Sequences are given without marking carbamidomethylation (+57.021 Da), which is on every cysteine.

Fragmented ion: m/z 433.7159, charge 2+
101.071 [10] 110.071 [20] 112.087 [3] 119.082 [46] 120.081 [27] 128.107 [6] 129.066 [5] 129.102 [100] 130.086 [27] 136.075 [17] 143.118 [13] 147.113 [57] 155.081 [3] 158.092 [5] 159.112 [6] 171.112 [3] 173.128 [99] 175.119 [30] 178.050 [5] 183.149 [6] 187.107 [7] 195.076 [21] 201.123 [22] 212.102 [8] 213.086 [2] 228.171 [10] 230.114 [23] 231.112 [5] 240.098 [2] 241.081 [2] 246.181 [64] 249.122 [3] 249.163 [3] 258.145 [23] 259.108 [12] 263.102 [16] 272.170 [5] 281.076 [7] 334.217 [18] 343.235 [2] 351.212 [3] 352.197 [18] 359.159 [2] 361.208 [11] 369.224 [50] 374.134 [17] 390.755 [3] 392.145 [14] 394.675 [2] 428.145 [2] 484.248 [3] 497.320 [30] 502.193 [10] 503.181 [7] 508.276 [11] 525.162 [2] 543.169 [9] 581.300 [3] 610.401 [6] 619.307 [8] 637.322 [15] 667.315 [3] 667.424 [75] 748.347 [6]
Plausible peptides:
  TQEFDVK 99%
Monoisotopic mass: 865.4181 Da | Precursor mass error: -1.0 ppm | Share of listed intensity explained: 39% | Bond coverage: 5 of 6 | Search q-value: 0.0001 | From protein: AhpC/TSA family protein (NCU06880, Q7S3H3) | Position in protein: 101-107 | Organism: Neurospora crassa | Measured neutral mass: 865.417 Da
Interpreted peaks: imm Q at 101.071, imm F at 120.081, y1-H2O at 129.102, y1-NH3 at 130.086, y1 at 147.113, b2-H2O at 212.102, b2-NH3 at 213.086, y2-H2O at 228.171, b2 at 230.114, y2 at 246.181, b3 at 359.159, y3 at 361.208, int EFD-H2O at 374.134, int EFD at 392.145, y4 at 508.276, y5-H2O at 619.307, y5 at 637.322, y6-NH3 at 748.347

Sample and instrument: Sampled organism(s): Neurospora crassa. Experimental condition: strain: FGSC 2489; genotype: wild type; medium: Vogel's salts, pre-grown on 2% sucrose; treatment: glucomannodextrins; dose: 2 mM; time: 2 minute. Cleaved with trypsin. The peptides were measured on Q Exactive.